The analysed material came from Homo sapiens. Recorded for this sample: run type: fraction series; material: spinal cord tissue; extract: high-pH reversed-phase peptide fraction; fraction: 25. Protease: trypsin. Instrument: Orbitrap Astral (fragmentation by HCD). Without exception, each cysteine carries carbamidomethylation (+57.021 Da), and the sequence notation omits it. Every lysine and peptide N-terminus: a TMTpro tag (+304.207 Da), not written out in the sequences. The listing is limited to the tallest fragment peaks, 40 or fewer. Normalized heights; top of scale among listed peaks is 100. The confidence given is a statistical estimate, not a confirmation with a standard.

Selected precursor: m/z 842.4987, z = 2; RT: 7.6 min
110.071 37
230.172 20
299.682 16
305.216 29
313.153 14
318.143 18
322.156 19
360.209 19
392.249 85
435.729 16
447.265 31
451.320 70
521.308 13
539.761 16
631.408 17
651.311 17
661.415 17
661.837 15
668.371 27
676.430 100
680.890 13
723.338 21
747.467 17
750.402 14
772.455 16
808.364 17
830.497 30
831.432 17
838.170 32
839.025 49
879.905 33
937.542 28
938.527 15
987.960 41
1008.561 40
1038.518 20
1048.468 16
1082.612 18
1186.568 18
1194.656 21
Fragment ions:
ion	m/z
y(1)	451.320
y(3)	676.430
y(4)	747.467
y(7)	1082.612
b(1)	392.249
b(6)	937.542
b(7)	1008.561
b(5)-H2O	772.455
tag ion	305.216
Best match: SPLSTFAPQK (confidence 98%)
Theoretical neutral mass: 1682.9853 Da | Precursor mass error: -1.4 ppm | Protein match: Protocadherin-9 (PCDH9, Q9HC56) | Location: 1156-1165 | Precursor neutral mass: 1682.983 Da | Residues the ladder does not order: P2-L3, S4-F6, P8-Q9